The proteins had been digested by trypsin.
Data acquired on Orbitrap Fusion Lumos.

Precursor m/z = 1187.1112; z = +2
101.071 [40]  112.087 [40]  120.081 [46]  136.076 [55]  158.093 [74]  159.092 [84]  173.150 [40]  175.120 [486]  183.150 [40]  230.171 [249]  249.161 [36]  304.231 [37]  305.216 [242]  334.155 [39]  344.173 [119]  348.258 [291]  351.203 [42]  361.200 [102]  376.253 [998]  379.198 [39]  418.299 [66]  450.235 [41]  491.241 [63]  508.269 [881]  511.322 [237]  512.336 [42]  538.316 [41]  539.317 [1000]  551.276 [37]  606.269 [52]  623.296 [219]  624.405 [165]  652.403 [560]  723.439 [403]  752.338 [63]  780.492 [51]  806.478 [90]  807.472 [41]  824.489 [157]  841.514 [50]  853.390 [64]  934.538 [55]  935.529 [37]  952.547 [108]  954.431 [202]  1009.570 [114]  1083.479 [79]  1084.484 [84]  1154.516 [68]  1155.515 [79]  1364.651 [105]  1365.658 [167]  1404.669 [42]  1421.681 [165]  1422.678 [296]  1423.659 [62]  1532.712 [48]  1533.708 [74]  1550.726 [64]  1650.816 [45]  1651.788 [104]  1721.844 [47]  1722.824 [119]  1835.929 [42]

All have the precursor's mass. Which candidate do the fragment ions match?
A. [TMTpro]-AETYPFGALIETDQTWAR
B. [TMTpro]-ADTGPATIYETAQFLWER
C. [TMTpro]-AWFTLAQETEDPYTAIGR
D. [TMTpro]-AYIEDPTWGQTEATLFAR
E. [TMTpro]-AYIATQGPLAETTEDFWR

Candidate E: [TMTpro]-AYIATQGPLAETTEDFWR.

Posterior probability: 99%
Peak annotations: 101.071 (imm(Q)) | 112.087 (imm(R-NH3)) | 120.081 (imm(F)) | 136.076 (imm(Y)) | 158.093 (y1-NH3) | 159.092 (imm(W)) | 175.120 (y1) | 305.216 (intact tag) | 334.155 (FW internal) | 344.173 (y2-NH3) | 348.258 (a1) | 361.200 (y2) | 376.253 (b1) | 491.241 (y3-NH3) | 508.269 (y3) | 511.322 (a2) | 539.317 (b2) | 606.269 (y4-NH3) | 623.296 (y4) | 624.405 (a3) | 652.403 (b3) | 723.439 (b4) | 752.338 (y5) | 806.478 (b5-H2O) | 824.489 (b5) | 853.390 (y6) | 934.538 (b6-H2O) | 935.529 (b6-NH3) | 952.547 (b6) | 954.431 (y7) | 1009.570 (b7) | 1083.479 (y8) | 1084.484 (y8 iso1) | 1154.516 (y9) | 1155.515 (y9 iso1) | 1364.651 (y11) | 1365.658 (y11 iso1) | 1421.681 (y12) | 1532.712 (y13-NH3) | 1533.708 (y13-NH3 iso1)